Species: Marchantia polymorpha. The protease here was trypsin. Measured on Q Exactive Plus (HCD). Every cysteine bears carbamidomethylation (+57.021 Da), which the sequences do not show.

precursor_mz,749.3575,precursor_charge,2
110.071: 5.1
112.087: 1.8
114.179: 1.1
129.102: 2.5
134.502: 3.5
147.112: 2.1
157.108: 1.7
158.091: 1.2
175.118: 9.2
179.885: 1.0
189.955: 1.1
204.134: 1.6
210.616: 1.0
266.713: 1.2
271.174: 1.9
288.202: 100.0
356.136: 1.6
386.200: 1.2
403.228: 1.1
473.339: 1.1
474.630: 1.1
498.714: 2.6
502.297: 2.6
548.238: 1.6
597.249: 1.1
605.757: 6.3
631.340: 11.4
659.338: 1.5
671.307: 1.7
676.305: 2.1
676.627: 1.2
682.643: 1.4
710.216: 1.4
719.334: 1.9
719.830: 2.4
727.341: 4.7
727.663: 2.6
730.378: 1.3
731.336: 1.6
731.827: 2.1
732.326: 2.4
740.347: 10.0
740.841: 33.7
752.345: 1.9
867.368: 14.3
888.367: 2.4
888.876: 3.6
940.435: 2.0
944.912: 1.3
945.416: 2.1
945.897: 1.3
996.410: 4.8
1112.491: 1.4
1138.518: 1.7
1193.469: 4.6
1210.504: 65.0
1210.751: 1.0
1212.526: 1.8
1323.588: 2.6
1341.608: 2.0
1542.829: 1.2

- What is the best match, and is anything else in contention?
  RENGTGHDEVDLR
Probability correct: 0.99
Alternative assignments: none

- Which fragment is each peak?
  * 175.118 = y1 +R
* 288.202 = y2 +L
* 403.228 = y3 +D
* 502.297 = y4 +V
* 631.340 = y5 +E
* 940.435 = y8 +GHD
* 1341.608 = y12
* 671.307 = y12^2
* 752.345 = b7
* 867.368 = b8 +D
* 996.410 = b9 +E
* 498.714 = b9^2
* 548.238 = b10^2 +V
* 1210.504 = b11 +D
* 605.757 = b11^2
* 1323.588 = b12 +L
* 157.108 = y1-H2O
* 158.091 = y1-NH3
* 271.174 = y2-NH3
* 386.200 = y3-NH3
* 1193.469 = b11-NH3
* 597.249 = b11-NH3^2
* 740.347 = precursor-H2O^2
* 740.841 = precursor-NH3^2
* 110.071 = imm H
* 112.087 = imm R-NH3

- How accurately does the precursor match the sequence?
  The mass error is +2.4 ppm, as the calculated m/z is 749.3557.

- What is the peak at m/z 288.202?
  The peak at m/z 288.202 is assigned to y2, which represents the last 2 residues (LR), charge 1+.

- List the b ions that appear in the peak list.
  b7, b8, b9, b10, b11 and b12.

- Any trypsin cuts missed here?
  1: after R1.